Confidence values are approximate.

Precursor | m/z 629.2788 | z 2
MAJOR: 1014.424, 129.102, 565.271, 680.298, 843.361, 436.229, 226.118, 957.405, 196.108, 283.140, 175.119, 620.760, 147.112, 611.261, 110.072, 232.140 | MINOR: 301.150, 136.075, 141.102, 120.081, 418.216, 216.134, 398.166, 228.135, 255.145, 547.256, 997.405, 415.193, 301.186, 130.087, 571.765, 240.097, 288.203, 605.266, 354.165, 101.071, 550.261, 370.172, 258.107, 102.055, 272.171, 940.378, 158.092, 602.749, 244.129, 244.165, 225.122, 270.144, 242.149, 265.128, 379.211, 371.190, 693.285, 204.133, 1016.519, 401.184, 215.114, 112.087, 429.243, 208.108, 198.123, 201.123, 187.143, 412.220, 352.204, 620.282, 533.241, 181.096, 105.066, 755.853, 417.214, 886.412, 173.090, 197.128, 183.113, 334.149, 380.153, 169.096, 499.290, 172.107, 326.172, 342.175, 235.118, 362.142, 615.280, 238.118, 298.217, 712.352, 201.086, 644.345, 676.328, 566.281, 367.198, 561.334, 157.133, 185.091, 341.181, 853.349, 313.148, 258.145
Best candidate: [Formyl]-SKGNYDEGFGR
Reliability: 0.90
Explained intensity: 56%; Cleavages seen: 10 of 10; From protein: LIM domain-containing protein 2 (Limd2, Q8BGB5); Protein positions: 99-109; Neutral mass: 1256.543 Da; Order taken from the database: none
Fragment ions:
y1	175.12
y2	232.14
y3	379.21
y4	436.23
y5	565.27
y5(2+)	283.14
y6	680.30
y7	843.36
y8	957.41
y9	1014.42
y10(2+)	571.77
b2	244.13
b3	301.15
b4	415.19
b6	693.29
y1-17	158.09
y2-17	215.11
y4-18	418.22
y5-18	547.26
y8-17	940.38
y9-17	997.41
b2-18	226.12
b4-17	398.17
a2	216.13
precursor-17(2+)	620.76
imm. E	102.06
imm. R-17	112.09
imm. F	120.08
imm. Y	136.08

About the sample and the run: The sample comes from Mus musculus. Sample conditions: genotype: wild type; material: spleen; extract: integral membrane fraction (carbonate-extracted); time: adult. Digested with trypsin.